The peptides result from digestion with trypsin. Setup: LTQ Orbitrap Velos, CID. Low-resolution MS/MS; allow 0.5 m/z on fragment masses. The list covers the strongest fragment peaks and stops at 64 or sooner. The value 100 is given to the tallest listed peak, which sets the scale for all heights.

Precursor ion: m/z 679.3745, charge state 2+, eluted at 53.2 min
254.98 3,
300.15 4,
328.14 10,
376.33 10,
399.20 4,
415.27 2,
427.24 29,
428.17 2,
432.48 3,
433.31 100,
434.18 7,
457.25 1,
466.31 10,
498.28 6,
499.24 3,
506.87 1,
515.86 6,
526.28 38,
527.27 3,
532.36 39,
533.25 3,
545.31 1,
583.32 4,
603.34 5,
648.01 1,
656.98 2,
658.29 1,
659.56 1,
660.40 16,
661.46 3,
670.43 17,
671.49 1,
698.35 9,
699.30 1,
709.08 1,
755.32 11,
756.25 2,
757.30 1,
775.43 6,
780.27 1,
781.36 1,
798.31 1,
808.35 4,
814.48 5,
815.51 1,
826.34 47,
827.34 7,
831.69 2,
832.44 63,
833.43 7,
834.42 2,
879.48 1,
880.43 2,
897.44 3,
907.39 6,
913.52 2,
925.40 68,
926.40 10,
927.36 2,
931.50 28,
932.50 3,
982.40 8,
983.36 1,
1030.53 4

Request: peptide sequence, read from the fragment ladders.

The neutral mass calculated from the precursor m/z 679.3745 and charge 2+ is 1356.734 Da.

From the C-terminus, the y series, with water plus one proton (19.018) as its origin:
y1 376.33: +357.31 = K(+229.16)
y2 433.31: +56.98 = G
y3 532.36: +99.05 = V
y4 603.34: +70.98 = A
y5 660.40: +57.06 = G
y6 775.43: +115.03 = D
y7 832.44: +57.01 = G
y8 931.50: +99.06 = V
y9 1030.53: +99.03 = V
Whole peptide (MH+) minus the last y ion: 327.21 = a gap, perhaps C(+125.05) + V

b-ion series, N-terminus onward, starting at 1.007 (a proton):
b2 328.14: +327.13 = a gap, perhaps C(+125.05) + V
b3 427.24: +99.10 = V
b4 526.28: +99.04 = V
b5 583.32: +57.04 = G
b6 698.35: +115.03 = D
b7 755.32: +56.97 = G
b8 826.34: +71.02 = A
b9 925.40: +99.06 = V
b10 982.40: +57.00 = G
What remains between the final b ion and the whole peptide (MH+, less water)? 357.33 = K(+229.16)

Together the steps give <327.13>VVGDGAVGK[TMT6plex], with each open stretch written as its mass.

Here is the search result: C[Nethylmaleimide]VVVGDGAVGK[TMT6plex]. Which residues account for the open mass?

Gap 327.13 -> C[Nethylmaleimide]V (327.125)
The whole peptide comes to 1356.727 Da, against 1356.734 measured.

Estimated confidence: 0.99
Explained peaks:
300.15	a2
328.14	b2
376.33	y1
399.20	a3
427.24	b3
428.17	b3 isotope
433.31	y2
434.18	y2 isotope
466.31	y8++
498.28	a4
515.86	y9++
526.28	b4
527.27	b4 isotope
532.36	y3
533.25	y3 isotope
583.32	b5
603.34	y4
660.40	y5
661.46	y5 isotope
670.43	parent-H2O++
698.35	b6
699.30	b6 isotope
755.32	b7
756.25	b7 isotope
775.43	y6
808.35	b8-H2O
814.48	y7-H2O
826.34	b8
827.34	b8 isotope
832.44	y7
833.43	y7 isotope
897.44	a9
907.39	b9-H2O
913.52	y8-H2O
925.40	b9
926.40	b9 isotope
931.50	y8
932.50	y8 isotope
982.40	b10
983.36	b10 isotope
1030.53	y9